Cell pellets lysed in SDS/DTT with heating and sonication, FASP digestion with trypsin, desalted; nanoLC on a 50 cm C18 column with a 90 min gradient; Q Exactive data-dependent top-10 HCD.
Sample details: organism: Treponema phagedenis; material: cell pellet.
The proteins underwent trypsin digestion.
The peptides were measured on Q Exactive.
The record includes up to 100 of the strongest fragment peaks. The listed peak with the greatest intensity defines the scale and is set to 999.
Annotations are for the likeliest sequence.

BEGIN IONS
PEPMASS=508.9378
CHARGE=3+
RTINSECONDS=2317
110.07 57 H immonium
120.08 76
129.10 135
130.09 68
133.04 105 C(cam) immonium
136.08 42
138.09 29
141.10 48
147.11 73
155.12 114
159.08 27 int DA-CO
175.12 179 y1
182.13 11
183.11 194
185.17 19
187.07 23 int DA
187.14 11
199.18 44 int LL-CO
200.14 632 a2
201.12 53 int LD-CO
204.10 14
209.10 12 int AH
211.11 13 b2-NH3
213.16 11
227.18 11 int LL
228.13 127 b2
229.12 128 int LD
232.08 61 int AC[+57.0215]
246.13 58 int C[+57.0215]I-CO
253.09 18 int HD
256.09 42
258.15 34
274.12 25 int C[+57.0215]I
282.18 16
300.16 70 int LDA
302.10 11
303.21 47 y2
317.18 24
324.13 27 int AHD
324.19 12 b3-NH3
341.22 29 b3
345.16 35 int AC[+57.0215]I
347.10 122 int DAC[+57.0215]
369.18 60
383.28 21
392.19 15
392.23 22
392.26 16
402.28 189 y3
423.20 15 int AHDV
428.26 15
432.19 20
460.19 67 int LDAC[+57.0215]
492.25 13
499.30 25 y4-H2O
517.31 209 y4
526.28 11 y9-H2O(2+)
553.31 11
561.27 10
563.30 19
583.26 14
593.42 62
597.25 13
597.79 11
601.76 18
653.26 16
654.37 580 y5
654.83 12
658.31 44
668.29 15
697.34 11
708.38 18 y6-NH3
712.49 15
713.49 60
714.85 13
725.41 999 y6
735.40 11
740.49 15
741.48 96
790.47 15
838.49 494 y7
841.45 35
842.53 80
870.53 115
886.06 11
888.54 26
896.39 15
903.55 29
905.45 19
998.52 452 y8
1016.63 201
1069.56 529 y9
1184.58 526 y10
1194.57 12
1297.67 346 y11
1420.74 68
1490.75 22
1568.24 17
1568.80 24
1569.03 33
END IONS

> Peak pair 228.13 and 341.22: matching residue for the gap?
Spacing 113.09 -> leucine or isoleucine (L/I), residue mass 113.08.

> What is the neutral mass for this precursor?
With 1.00728 as the proton mass, (m/z − 1.00728) × 3 = 1523.792 Da.

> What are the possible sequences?
NLLDAC[+57.0215]IAHDVKR, probability 99%

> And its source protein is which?
Polysaccharide biosynthesis protein (FUT82_03130, A0A0B7GR84, Treponema phagedenis), residues 259 to 271.

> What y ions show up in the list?
y1, y2, y3, y4, y5, y6, y7, y8, y9, y10 and y11.

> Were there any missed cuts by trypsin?
missed=1; after K12.

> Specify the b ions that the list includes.
b2 and b3.